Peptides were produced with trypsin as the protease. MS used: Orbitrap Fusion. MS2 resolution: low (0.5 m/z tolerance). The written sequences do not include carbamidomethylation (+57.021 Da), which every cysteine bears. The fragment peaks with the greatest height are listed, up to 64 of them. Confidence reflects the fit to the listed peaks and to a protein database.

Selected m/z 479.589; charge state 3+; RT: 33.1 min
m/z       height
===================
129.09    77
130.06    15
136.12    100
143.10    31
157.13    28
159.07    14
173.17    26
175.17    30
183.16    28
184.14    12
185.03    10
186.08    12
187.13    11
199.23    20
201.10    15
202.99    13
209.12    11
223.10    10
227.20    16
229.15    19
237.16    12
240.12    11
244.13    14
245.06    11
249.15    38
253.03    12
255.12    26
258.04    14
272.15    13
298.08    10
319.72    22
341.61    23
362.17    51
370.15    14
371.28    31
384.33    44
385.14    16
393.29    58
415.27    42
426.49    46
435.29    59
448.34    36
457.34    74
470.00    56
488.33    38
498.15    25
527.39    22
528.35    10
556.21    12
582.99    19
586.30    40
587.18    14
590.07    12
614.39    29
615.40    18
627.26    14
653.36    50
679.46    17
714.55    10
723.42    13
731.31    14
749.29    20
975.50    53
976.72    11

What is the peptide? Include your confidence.
1. YIGKPEYSNLPR (confidence 0.99)

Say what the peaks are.
y1: 175.17
y2: 272.15
y5: 586.30
y6: 749.29
y8: 975.50
y8^2: 488.33
b7^2: 426.49
b8^2: 470.00
y1-18: 157.13
y2-17: 255.12
a2: 249.15
imm Y: 136.12
y5 M+1: 587.18

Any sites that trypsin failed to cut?
No site was missed.

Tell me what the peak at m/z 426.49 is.
The identity of the m/z 426.49 peak is b7^2: the first 7 residues (YIGKPEY), charge 2+.

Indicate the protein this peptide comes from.
assimilatory sulfite reductase (ferredoxin) (MSMEI_4414, I7FQ98), residues 210 to 221.

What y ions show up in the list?
y1, y2, y5, y6 and y8.